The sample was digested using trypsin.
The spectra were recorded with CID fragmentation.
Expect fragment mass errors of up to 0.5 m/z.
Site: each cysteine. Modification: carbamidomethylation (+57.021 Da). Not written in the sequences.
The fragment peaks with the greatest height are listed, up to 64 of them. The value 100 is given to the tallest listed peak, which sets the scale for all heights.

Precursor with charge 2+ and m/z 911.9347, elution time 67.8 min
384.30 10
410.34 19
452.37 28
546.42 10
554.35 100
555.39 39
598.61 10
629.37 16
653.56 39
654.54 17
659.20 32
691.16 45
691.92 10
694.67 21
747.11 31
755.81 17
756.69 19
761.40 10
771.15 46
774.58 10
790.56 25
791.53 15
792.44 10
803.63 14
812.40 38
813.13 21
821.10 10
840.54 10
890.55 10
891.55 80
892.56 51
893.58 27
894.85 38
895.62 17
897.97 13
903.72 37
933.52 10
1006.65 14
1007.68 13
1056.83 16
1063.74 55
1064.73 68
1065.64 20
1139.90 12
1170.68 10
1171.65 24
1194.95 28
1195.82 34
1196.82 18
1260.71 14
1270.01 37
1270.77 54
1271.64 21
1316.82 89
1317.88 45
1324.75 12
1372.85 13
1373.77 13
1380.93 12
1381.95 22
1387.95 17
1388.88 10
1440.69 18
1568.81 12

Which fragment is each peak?
ion	m/z
y3 +QAR(+10.01)	384.30
y5 +GL	554.35
y6 +V	653.56
y7 +H	790.56
y8 +T	891.55
y9 +D	1006.65
y10 +G	1063.74
y11 +M	1194.95
y13 +GE	1380.93
y13^2	691.16
y14^2 +E	755.81
b6	629.37
b11	1170.68
y5+i	555.39
y6+i	654.54
y7+i	791.53
y8+i	892.56

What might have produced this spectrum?
AEIEGEMGDTHVGLQAR(+10.01)
Reliability: confident, 99%